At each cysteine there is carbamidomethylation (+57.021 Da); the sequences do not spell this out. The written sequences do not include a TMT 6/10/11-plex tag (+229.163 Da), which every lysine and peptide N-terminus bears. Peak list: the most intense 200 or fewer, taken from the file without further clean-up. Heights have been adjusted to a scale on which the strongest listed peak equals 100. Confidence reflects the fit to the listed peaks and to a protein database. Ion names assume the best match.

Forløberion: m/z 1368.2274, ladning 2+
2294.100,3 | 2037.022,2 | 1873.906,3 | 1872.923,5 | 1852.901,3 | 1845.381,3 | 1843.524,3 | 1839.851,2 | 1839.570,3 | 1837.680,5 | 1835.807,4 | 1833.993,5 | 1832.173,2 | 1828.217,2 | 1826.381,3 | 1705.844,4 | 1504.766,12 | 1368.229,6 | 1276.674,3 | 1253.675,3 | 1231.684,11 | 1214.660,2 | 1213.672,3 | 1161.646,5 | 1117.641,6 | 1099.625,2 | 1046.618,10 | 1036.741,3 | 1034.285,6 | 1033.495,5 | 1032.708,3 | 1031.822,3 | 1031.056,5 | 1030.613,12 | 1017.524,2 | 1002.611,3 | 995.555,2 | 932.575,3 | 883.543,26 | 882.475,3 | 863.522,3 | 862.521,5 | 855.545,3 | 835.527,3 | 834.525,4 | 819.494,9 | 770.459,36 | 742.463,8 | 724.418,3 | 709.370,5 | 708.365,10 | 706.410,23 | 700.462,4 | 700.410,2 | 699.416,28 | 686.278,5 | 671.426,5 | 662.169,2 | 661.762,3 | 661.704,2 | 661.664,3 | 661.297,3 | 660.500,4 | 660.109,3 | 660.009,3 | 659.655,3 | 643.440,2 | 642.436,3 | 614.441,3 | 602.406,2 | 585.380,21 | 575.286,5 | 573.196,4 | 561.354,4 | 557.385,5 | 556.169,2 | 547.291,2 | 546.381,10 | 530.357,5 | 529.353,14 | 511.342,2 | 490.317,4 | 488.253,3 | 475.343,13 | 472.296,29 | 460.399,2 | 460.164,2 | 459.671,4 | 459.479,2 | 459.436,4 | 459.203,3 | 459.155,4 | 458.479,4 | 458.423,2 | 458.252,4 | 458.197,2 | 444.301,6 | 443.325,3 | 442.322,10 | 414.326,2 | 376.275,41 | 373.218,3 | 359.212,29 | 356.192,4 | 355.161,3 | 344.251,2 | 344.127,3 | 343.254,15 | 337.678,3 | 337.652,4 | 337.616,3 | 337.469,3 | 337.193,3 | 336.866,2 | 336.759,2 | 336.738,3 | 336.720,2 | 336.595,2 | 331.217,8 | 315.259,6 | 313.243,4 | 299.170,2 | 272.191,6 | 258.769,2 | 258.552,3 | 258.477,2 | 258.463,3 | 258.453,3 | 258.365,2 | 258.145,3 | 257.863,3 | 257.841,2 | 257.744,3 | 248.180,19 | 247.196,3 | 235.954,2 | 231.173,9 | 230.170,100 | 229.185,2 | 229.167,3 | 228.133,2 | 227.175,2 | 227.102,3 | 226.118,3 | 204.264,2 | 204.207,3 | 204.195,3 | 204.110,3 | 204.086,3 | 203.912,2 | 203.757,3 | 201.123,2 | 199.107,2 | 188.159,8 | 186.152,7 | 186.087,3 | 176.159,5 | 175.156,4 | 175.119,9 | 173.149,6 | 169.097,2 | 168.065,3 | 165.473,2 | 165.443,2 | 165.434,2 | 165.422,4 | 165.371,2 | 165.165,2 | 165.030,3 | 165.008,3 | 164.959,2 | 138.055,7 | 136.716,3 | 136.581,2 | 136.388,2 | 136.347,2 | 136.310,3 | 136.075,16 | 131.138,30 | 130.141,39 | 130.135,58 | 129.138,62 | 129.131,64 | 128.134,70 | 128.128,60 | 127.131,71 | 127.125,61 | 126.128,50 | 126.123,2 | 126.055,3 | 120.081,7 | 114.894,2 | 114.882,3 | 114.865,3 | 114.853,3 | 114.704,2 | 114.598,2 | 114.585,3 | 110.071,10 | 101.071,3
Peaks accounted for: 376.275 [y1+ +K] | 475.343 [y2+ +V] | 546.381 [y3+ +A] | 706.410 [y4+ +C] | 819.494 [y5+ +I] | 932.575 [y6+ +L] | 1046.618 [y7+ +N] | 1161.646 [y8+ +D] | 1276.674 [y9+ +D] | 1504.766 [y11+ +PM] | 1705.844 [y13+ +SN] | 1852.901 [y14+ +F] | 2037.022 [y16+ +AL] | 359.212 [b1+ +E] | 472.296 [b2+ +L] | 585.380 [b3+ +L] | 699.416 [b4+ +N] | 770.459 [b5+ +A] | 883.543 [b6+ +L] | 1030.613 [b7+ +F] | 1117.641 [b8+ +S] | 1231.684 [b9+ +N] | 529.353 [y3-NH3+] | 1099.625 [b8-H2O+] | 1213.672 [b9-H2O+] | 1214.660 [b9-NH3+] | 331.217 [a1+] | 444.301 [a2+] | 557.385 [a3+] | 671.426 [a4+] | 742.463 [a5+] | 855.545 [a6+] | 1002.611 [a7+] | 1368.229 [p++] | 186.087 [internal NA] | 227.175 [internal LL] | 228.133 [internal LN] | 299.170 [internal LNA] | 344.127 [internal PMD] | 459.155 [internal PMDD] | 573.196 [internal PMDDN] | 686.278 [internal PMDDNL] | 120.081 [imm(F)] | 230.170 [intact tag] | 126.123 [reporter] | 126.128 [reporter] | 127.125 [reporter] | 127.131 [reporter] | 128.128 [reporter] | 128.134 [reporter] | 129.131 [reporter] | 129.138 [reporter] | 130.135 [reporter] | 130.141 [reporter] | 131.138 [reporter] | 231.173 [intact tag 13C] | 530.357 [y3-NH3+ 13C]
Likeliest peptide: ELLNALFSNPMDDNLICAVK
Certainty: firm
Theoretical neutral mass: 2734.4440 Da
Measured neutral mass: 2734.440 Da
Residues whose order the peaks leave open: P10-M11

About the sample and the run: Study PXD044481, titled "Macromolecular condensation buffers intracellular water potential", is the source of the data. Source organism: Mus musculus. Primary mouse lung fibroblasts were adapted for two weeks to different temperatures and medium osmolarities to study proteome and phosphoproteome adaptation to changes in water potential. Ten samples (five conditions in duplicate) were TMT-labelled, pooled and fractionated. Sample conditions: material: primary lung fibroblasts; tmt channels: control, hypoosmotic, hyperosmotic, low temperature, high temperature (duplicates) mixed in one run. Peptides were generated by digestion with trypsin. Instrument: Q Exactive (fragmentation by HCD).